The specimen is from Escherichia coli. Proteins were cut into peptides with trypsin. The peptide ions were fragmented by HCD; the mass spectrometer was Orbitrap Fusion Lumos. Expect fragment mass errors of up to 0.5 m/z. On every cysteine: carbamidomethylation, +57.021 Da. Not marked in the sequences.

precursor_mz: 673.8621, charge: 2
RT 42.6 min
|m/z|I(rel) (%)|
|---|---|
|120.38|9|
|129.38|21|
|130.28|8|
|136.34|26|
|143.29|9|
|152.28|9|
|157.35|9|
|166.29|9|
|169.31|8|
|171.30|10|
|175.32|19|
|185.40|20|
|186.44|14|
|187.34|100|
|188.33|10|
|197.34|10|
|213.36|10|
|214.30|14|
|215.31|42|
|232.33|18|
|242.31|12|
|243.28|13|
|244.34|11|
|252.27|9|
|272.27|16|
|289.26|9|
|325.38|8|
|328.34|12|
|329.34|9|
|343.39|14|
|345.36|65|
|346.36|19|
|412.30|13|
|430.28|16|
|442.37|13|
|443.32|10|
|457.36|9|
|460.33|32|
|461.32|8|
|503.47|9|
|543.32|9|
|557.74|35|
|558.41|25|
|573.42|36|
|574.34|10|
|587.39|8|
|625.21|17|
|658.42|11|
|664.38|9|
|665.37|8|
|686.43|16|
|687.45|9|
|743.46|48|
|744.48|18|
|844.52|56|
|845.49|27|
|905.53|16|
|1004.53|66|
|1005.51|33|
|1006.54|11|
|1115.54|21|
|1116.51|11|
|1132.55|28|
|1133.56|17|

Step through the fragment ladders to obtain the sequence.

Since the precursor at m/z 673.8621 has charge 2+, its neutral mass is 1345.710 Da.

In the y series, reading runs from the C-terminus and begins at water plus a proton (19.018):
y1 175.32: +156.30 = R
y2 232.33: +57.01 = G
y3 345.36: +113.03 = L/I
y4 460.33: +114.97 = D
y5 573.42: +113.09 = L/I
y6 686.43: +113.01 = L/I
y7 743.46: +57.03 = G
y8 844.52: +101.06 = T
y9 1004.53: +160.01 = C(+57.02)
y10 1132.55: +128.02 = K/Q
MH+ minus the last y ion: 214.17 = a gap that may be D + V, or L/I + T (this step gives no order)

The b ions, taken from the N-terminus, build up from a proton (1.007):
b2 215.31: +214.30 = a gap that may be D + V, or L/I + T (this step gives no order)
b3 343.39: +128.08 = K/Q

So far the sequence reads <gap 214.30>(K/Q)CTGLLDLGR, with masses in place of the unread parts. L = Leu or Ile.

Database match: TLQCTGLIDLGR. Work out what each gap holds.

214.30 Da is TL, whose residues add up to 214.132.
Whole peptide: calculated 1345.702 Da, measured 1345.710.

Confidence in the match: confident
Peaks accounted for: 175.32 y1, 187.34 a2, 197.34 b2-H2O, 214.30 y2-H2O, 215.31 b2, 232.33 y2, 325.38 b3-H2O, 328.34 y3-NH3, 343.39 b3, 345.36 y3, 442.37 y4-H2O, 460.33 y4, 461.32 y4 13C, 573.42 y5, 574.34 y5 13C, 587.39 b5-NH3, 686.43 y6, 687.45 y6 13C, 743.46 y7, 744.48 y7 13C, 844.52 y8, 845.49 y8 13C, 1004.53 y9, 1005.51 y9 13C, 1115.54 b10 or y10-NH3, 1132.55 y10, 1133.56 y10 13C